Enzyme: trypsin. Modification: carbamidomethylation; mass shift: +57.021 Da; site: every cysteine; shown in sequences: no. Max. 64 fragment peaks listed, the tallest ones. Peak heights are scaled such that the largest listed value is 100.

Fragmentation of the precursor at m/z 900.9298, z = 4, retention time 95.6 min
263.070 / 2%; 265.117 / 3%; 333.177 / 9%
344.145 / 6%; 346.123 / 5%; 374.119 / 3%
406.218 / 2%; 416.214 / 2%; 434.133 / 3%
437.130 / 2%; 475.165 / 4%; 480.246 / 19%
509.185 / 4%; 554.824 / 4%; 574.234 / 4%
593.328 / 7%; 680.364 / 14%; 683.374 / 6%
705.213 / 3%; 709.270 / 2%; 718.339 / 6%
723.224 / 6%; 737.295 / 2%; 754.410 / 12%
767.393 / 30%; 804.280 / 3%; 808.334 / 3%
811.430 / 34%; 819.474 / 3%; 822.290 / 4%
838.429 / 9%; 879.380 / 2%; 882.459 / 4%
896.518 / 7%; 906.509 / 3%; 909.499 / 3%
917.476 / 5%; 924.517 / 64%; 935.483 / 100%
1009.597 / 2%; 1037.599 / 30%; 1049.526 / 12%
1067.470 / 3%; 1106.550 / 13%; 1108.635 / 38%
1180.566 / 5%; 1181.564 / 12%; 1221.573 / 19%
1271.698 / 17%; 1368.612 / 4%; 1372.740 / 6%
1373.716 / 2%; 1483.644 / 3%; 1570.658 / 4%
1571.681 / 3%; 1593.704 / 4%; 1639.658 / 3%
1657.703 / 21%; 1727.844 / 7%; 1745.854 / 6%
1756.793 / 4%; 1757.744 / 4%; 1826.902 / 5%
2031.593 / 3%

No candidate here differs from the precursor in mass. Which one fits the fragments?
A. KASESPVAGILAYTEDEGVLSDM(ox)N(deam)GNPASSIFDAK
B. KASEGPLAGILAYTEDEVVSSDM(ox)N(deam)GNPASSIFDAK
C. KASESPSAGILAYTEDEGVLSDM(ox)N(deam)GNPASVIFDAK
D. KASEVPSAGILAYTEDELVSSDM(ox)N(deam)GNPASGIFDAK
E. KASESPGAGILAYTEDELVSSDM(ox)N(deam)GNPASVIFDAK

B fits best. Matched ions (b and y): 14 for A, 26 for B, 4 for C, 4 for D and 4 for E.

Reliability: 0.99
Marked peaks: int DM(ox) 263.070, int YT 265.117, y3+ 333.177, int DEV 344.145, int TED 346.123, int EDE 374.119, b9++ 406.218, b4+ 416.214, int M(ox)N(deam)GN 434.133, int SSDM(ox) 437.130, int TEDE 475.165, y4+ 480.246, int YTED 509.185, b12++ 554.824, y5+ 593.328, y6+ 680.364, b7+ 683.374, b8+ 754.410, y7+ 767.393, b9+ 811.430, y8+ 838.429, a10+ 896.518, b10-H2O+ 906.509, y9-H2O+ 917.476, b10+ 924.517, y9+ 935.483, a11+ 1009.597, b11+ 1037.599, y10+ 1049.526, y11+ 1106.550, b12+ 1108.635, b23-H2O++ 1181.564, y12+ 1221.573, b13+ 1271.698, y13+ 1368.612, b14+ 1372.740, y14+ 1483.644, y15+ 1570.658, y16-CH4SO+ 1593.704, y16+ 1657.703, b17-H2O+ 1727.844, b17+ 1745.854, b18-H2O+ 1826.902